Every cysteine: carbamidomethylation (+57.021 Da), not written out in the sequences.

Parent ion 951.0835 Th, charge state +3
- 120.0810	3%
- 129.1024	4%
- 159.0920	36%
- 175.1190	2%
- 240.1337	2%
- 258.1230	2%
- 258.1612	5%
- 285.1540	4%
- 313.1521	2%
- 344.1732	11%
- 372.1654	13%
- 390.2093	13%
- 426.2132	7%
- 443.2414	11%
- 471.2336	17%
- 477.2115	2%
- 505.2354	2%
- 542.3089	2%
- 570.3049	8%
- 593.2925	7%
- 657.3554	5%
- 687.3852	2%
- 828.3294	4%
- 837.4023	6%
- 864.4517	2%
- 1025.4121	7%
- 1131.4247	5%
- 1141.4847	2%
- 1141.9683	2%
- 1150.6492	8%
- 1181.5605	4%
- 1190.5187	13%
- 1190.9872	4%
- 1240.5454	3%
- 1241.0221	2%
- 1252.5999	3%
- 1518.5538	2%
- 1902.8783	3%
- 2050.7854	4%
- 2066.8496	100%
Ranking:
  GGAWVVVDPS(fo)INHCGAVEM(ox)YCDGSAR: long shot
Observed mass: 2850.229 Da
Peaks accounted for: 175.12 -> y(1) +R, 390.21 -> y(4) +GSA, 505.24 -> y(5) +D, 828.33 -> y(7) +YC, 1190.99 -> y(21) 2+, 1240.55 -> y(22) 2+ +V, 372.17 -> b(4), 471.23 -> b(5) +V, 570.30 -> b(6) +V, 2050.79 -> y(18)-NH3, 1025.41 -> y(18)-H2O 2+, 344.17 -> a(4), 443.24 -> a(5), 542.31 -> a(6), 159.09 -> imm(W)

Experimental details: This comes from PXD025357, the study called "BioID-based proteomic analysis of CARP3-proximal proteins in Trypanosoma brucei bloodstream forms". Species of origin: Trypanosoma brucei. Conditions of this sample: material: cells; time: bloodstream form. The peptides come from proteins digested with trypsin. Instrument = Q Exactive. Where isotope peaks gave a fragment's charge, it was converted to its singly charged m/z.